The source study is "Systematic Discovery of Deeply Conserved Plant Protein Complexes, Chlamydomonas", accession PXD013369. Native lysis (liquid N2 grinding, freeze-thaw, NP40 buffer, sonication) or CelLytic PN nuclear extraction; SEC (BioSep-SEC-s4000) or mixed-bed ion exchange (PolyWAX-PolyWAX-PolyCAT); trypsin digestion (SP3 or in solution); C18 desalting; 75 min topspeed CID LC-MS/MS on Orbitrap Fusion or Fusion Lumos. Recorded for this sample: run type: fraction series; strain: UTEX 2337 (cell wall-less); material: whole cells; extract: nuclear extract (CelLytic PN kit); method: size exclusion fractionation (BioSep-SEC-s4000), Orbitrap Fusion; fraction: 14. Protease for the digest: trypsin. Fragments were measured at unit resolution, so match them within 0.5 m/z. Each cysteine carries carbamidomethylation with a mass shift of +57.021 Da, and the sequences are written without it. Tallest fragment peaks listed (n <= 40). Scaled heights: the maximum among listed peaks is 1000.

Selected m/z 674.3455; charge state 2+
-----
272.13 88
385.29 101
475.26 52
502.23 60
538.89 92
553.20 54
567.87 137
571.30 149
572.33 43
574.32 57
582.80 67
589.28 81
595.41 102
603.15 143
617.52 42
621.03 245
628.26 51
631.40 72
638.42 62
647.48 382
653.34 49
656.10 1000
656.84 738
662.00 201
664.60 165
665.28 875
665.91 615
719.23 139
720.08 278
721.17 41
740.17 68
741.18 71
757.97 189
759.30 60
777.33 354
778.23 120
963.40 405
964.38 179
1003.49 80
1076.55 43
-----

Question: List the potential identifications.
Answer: SALIWGMNSNVR
Chance of being right: 99%

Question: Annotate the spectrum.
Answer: b3 (272.13), b4 (385.29), y4 (475.26), y9(2+) (538.89), b5-H2O (553.20), b5 (571.30), y5 (589.28), y10(2+) (595.41), b6 (628.26), precursor-H2O(2+) (665.28), y7 (777.33), y7 isotope (778.23), y8 (963.40), y8 isotope (964.38), y9 (1076.55)